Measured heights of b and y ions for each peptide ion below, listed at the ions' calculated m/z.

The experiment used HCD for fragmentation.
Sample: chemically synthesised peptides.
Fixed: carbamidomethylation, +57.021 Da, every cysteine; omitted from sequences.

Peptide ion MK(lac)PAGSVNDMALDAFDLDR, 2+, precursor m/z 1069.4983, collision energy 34
175.119 51 y1
290.146 6 y2
332.164 59 b2
403.230 48 y3
429.217 6 b3
500.254 5 b4
518.257 20 y4
518.259 20 y9^2
557.275 4 b5
641.293 16 y11^2
665.325 16 y5
736.362 100 y6
851.389 39 y7
903.920 41 y17^2
964.473 40 y8
1003.978 5 y18^2
1035.510 55 y9
1166.551 71 y10
1281.578 34 y11
1395.621 69 y12
1494.689 24 y13
1581.721 16 y14
1638.743 33 y15
1709.780 12 y16
1806.833 90 y17

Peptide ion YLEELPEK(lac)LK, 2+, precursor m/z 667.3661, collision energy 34
147.113 9 y1
260.197 5 y2
277.155 33 b2
343.708 10 y5^2
400.250 1 y6^2
406.197 12 b3
460.313 19 y3
535.240 9 b4
589.356 5 y4
686.408 100 y5
799.492 25 y6
928.535 22 y7
1057.578 53 y8
1170.662 7 y9

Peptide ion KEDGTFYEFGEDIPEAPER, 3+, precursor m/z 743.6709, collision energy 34
175.119 11 y1
201.111 1 y3^2
258.145 2 b2
304.162 1 y2
349.677 22 y6^2
373.172 2 b3
401.214 10 y3
430.193 1 b4
472.251 29 y4
485.711 1 b8^2
531.241 3 b5
587.756 1 b10^2
601.294 13 y5
678.309 8 b6
698.347 100 y6
811.431 7 y7
841.373 7 b7
926.458 7 y8
970.415 14 b8
1055.500 2 y9
1112.522 5 y10
1117.484 5 b9
1174.505 2 b10
1259.590 2 y11
1303.548 2 b11
1418.575 16 b12
1531.659 1 b13

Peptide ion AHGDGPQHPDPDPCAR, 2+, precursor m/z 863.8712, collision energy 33
175.119 7 y1
209.103 6 b2
381.152 5 b4
503.239 100 y4
663.284 6 b7
673.799 10 y12^2
715.319 39 y6
759.823 8 y14^2
800.343 16 b8
927.399 22 y8
1012.423 21 b10
1064.458 6 y9
1224.503 23 b12
1346.591 8 y12

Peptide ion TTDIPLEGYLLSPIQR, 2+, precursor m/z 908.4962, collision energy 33
175.119 13 y1
203.103 7 b2
303.178 2 y2
318.130 49 b3
431.214 3 b4
513.314 14 y4
528.266 2 b5
600.346 22 y5
693.393 7 y12^2
713.430 18 y6
749.935 1 y13^2
770.393 1 b7
826.515 15 y7
989.578 9 y8
990.478 1 b9
1046.599 38 y9
1103.562 2 b10
1175.642 27 y10
1216.646 6 b11
1288.726 10 y11
1385.779 100 y12
1498.863 1 y13
1613.890 2 y14

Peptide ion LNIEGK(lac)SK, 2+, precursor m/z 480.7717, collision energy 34
147.113 36 y1
228.134 96 b2
234.145 54 y2
341.218 7 b3
367.208 7 y6^2
434.261 11 y3
470.261 5 b4
491.282 100 y4
620.325 98 y5
733.409 86 y6
847.452 52 y7

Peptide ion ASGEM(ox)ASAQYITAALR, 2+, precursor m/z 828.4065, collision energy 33
159.076 5 b2
175.119 17 y1
216.098 3 b3
288.203 8 y2
345.140 9 b4
359.240 12 y3
430.277 16 y4
492.176 9 b5
531.325 43 y5
563.213 5 b6
644.409 29 y6
650.245 2 b7
721.282 2 b8
807.472 50 y7
935.531 58 y8
1006.568 69 y9
1093.600 100 y10
1164.637 71 y11
1311.673 10 y12

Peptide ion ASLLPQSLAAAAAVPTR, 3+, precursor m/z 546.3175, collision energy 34
159.076 11 b2
175.119 57 y1
272.160 37 b3
343.203 5 y7^2
373.219 100 y3
385.245 16 b4
472.288 41 y4
543.325 89 y5
610.356 8 b6
614.362 78 y6
685.399 48 y7
756.436 51 y8
810.472 9 b8
827.473 34 y9
881.509 6 b9
940.557 9 y10
952.546 7 b10
1027.589 31 y11

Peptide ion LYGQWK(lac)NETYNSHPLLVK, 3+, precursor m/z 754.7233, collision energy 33
147.113 51 y1
246.181 29 y2
277.155 60 b2
334.176 13 b3
359.265 18 y3
462.235 17 b4
472.349 5 y4
569.402 100 y5
586.327 13 y10^2
648.314 7 b5
706.461 24 y6
707.870 17 y12^2
735.338 7 b11^2
793.493 23 y7
807.928 27 y13^2
848.430 6 b6
900.968 19 y14^2
907.536 34 y8
993.508 12 y16^2
1070.599 41 y9
1171.647 41 y10
1300.690 18 y11
1414.733 45 y12
1614.849 13 y13